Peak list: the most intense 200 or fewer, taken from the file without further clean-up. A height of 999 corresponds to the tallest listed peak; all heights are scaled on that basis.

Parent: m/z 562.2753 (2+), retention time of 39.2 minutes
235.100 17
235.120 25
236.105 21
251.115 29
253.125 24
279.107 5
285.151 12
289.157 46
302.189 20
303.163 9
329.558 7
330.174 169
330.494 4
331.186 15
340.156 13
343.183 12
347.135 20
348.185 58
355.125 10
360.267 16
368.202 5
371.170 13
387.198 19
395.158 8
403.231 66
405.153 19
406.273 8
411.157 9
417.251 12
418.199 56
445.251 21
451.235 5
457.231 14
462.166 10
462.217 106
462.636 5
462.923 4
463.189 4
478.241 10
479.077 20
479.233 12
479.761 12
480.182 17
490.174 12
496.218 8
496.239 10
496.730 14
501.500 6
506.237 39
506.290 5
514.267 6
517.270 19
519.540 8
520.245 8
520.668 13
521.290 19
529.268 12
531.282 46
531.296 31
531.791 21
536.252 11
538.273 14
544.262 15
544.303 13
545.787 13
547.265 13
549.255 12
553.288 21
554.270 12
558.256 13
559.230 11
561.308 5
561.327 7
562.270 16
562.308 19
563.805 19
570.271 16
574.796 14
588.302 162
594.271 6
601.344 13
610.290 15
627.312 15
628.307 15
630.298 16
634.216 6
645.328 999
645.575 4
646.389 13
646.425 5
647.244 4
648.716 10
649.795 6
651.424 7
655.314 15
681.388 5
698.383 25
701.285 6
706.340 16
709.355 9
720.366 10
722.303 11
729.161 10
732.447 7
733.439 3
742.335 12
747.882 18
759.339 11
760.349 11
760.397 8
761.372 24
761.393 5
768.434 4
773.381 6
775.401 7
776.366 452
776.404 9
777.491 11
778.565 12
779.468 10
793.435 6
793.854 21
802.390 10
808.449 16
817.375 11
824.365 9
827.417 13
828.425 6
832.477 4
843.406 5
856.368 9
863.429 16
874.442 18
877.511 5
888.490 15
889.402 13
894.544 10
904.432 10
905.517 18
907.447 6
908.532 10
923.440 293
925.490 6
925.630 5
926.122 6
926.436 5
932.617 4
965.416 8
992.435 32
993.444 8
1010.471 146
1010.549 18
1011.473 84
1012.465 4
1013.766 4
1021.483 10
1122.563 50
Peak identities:
645.328	y6
776.366	y7
923.440	y8
330.174	b3-H2O
588.302	y5
1010.471	y9
462.217	y8^2
1011.473	y9 isotope
348.185	b3
418.199	y3
289.157	y2
531.282	y4
992.435	y9-H2O
706.340	b7
627.312	y6-H2O
628.307	y6-NH3
496.730	y9-H2O^2
479.233	b4
536.252	b5
759.339	y7-NH3
817.375	b8-H2O
993.444	y9-H2O isotope
451.235	a4
What it could be:
1. ISFMGGIENR (confidence 99%)
Molecular formula: C48H78N14O15S
Calculated mass: 1122.5492 Da
Error: -11.7 ppm
Explained intensity: 62%
Backbone bonds with an ion: 8 of 9
Residues the ladder does not order: N9-R10

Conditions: The digestion used trypsin.